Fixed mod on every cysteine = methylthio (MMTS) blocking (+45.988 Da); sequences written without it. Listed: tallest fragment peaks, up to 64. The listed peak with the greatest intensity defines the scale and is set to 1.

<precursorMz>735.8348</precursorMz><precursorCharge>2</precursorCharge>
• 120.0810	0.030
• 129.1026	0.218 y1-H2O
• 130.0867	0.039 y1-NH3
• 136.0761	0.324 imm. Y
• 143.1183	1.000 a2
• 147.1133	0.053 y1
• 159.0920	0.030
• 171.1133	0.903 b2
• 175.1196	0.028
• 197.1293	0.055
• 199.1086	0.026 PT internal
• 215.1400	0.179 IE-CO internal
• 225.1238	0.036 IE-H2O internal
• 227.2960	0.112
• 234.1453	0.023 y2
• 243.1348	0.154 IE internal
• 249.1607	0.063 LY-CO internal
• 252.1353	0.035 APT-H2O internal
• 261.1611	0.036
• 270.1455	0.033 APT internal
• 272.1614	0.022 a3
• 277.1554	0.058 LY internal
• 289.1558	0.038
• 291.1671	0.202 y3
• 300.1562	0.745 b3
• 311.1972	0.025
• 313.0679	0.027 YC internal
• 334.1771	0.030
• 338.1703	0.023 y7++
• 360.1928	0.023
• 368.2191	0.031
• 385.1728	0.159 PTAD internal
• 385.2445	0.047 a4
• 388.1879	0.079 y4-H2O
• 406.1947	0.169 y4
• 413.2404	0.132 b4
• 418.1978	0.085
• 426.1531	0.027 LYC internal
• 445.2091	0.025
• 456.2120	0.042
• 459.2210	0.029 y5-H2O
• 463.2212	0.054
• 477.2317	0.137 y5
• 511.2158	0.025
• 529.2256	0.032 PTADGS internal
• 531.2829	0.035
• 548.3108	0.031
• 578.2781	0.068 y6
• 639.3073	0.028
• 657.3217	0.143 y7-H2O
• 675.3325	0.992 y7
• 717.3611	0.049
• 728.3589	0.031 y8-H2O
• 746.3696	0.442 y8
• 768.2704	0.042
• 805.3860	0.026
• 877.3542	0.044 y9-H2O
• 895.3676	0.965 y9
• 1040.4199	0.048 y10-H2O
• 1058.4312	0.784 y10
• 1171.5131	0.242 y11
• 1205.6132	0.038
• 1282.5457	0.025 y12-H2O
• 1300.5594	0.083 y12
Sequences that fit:
1) GIELYCAPTADGSK, probability 99%
Chemical formula: C62H99N15O22S2; Error: +1.4 ppm; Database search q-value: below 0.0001; Measured neutral mass: 1469.655 Da

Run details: Source species: Arabidopsis thaliana. The sample: strain: Col-0; material: seedlings, 7-day-old; extract: streptavidin pull-down of biotinylated proteins, on-bead trypsin digest. Proteins were proteolysed with trypsin. The instrument was Orbitrap Exploris 480, and the fragmentation method was HCD.